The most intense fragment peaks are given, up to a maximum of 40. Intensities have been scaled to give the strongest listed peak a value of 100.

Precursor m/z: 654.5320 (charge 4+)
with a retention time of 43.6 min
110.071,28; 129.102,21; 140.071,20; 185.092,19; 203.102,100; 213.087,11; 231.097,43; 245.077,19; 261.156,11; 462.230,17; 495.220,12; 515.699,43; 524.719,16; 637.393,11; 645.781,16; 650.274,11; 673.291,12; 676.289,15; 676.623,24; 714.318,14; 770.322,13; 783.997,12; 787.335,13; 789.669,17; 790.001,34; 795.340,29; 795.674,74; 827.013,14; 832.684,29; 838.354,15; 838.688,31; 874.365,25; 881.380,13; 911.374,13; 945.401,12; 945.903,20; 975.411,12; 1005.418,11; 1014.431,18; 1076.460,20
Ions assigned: y2 +NK = 261.156, y4 +SN = 462.230, y16^2 = 881.380, y17^2 +E = 945.903, y18^2 +H = 1014.431, y18^3 = 676.623, y19^3 +I = 714.318, y21^3 +DE = 795.674, y22^3 +E = 838.688, b2 +TE = 231.097, y1-18 = 129.102, y18-18^2 = 1005.418, b2-18 = 213.087, a2 = 203.102, p-17^4 = 650.274, imm. H = 110.071
Best hit: TEDEIHEDTAHLMTTSNNNSNNK - fair

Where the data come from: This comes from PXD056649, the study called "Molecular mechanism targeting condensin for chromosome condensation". The sample was obtained from Saccharomyces cerevisiae. The sample: material: recombinant Sgo1 (350-590) with Ycg1 (6-932, delta 499-555)-Brn1 (384-529); treatment: BS3 crosslinking; extract: gel band, trypsin digest. Cleaved with trypsin. Recorded on Orbitrap Fusion Lumos.